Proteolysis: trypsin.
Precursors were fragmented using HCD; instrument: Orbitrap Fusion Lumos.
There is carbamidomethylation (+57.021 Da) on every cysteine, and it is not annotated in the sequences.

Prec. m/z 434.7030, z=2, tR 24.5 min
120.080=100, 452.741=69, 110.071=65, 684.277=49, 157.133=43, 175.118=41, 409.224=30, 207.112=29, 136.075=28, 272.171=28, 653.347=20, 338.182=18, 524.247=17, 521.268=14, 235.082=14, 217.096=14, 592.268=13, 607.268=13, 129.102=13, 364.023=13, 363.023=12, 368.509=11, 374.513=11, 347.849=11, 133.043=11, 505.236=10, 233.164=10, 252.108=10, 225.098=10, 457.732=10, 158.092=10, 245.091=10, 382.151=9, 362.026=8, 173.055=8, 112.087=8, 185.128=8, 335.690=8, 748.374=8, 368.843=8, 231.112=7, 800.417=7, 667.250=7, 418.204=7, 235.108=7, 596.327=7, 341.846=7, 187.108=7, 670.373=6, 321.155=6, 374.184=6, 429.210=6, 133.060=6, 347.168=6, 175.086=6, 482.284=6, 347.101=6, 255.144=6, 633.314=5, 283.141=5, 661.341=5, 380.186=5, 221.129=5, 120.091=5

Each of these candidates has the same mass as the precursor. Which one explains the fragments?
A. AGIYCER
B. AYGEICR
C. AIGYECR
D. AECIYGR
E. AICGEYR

The answer is E. Matched fragment ions of the b and y series: 1 for A, 2 for B, 3 for C, 1 for D and 5 for E.

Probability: 95%
Annotated peaks:
  175.118 y1
  338.182 y2
  524.247 y4
  684.277 y5
  185.128 b2
  158.092 y1-NH3
  321.155 y2-NH3
  667.250 y5-NH3
  157.133 a2
  347.101 internal-CGE
  112.087 R-NH3 immonium
  133.043 C(cam) immonium
  136.075 Y immonium